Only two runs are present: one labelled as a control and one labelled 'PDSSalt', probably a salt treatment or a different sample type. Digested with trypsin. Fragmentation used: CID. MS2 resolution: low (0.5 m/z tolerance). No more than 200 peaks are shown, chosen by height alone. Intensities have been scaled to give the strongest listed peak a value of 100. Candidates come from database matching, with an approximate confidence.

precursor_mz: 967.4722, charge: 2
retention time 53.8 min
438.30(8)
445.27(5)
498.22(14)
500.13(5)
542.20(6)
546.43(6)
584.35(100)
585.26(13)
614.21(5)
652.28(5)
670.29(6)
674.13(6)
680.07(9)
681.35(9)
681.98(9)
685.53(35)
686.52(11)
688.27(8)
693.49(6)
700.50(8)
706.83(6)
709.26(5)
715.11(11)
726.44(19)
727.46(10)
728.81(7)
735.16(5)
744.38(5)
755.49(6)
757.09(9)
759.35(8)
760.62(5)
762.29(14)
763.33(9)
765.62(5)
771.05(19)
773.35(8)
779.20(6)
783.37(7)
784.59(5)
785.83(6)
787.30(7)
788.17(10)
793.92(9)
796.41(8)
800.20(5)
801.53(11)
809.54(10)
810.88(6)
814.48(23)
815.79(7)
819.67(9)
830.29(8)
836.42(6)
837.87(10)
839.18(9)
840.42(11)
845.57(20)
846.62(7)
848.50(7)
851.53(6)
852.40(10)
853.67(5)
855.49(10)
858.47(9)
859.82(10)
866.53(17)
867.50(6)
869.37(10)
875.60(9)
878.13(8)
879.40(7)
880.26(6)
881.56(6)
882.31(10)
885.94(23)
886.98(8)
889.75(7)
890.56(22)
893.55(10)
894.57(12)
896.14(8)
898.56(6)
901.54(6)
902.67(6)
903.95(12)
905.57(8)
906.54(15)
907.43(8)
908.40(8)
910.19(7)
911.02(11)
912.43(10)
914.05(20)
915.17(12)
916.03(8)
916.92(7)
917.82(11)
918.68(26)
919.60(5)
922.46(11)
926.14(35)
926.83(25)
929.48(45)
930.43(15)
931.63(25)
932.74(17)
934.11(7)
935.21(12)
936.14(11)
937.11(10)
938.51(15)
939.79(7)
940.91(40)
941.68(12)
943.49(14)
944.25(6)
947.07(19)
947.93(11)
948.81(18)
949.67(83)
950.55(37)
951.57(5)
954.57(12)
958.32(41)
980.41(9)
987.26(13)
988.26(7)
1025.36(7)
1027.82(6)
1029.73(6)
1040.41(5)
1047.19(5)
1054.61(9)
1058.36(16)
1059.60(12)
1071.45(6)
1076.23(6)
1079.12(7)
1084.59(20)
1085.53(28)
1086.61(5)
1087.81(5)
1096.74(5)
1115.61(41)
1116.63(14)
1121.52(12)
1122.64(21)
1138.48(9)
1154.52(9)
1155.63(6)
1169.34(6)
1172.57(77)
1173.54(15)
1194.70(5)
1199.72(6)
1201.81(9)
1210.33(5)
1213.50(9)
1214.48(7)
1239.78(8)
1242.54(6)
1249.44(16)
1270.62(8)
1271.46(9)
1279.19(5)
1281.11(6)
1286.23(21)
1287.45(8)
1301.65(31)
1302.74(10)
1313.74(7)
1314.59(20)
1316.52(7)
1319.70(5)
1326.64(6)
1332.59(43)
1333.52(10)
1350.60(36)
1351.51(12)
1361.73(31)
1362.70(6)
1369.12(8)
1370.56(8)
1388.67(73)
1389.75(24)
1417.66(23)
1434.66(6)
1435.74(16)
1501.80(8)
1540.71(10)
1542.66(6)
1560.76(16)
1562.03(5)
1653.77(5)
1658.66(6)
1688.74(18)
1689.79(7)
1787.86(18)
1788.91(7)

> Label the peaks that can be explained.
584.35 [y5]; 685.53 [y6]; 814.48 [y7]; 929.48 [y8]; 1115.61 [y10]; 1172.57 [y11]; 1301.65 [y12]; 1388.67 [y13]; 1501.80 [y14]; 845.57 [y16(2+)]; 911.02 [y17(2+)]; 546.43 [b5]; 762.29 [b7]; 1249.44 [b12]; 1350.60 [b13]; 1560.76 [b15]; 1688.74 [b16]; 1787.86 [b17]; 912.43 [y8-17]; 744.38 [b7-18]; 858.47 [b9-18]; 1332.59 [b13-18]; 1542.66 [b15-18]; 958.32 [precursor-18(2+)]; 585.26 [y5+i]; 686.52 [y6+i]; 930.43 [y8+i]; 1116.63 [y10+i]; 1173.54 [y11+i]; 1302.74 [y12+i]; 1333.52 [b13-18+i]; 1351.51 [b13+i]; 1389.75 [y13+i]; 1788.91 [b17+i]

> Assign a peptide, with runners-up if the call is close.
1) LMSTLSEGGEDETPLQVK	99%

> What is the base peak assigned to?
m/z: 584.35 | Ion: y5 | Description: the last 5 residues (PLQVK), charge 1+

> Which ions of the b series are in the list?
b5, b7, b12, b13, b15, b16 and b17.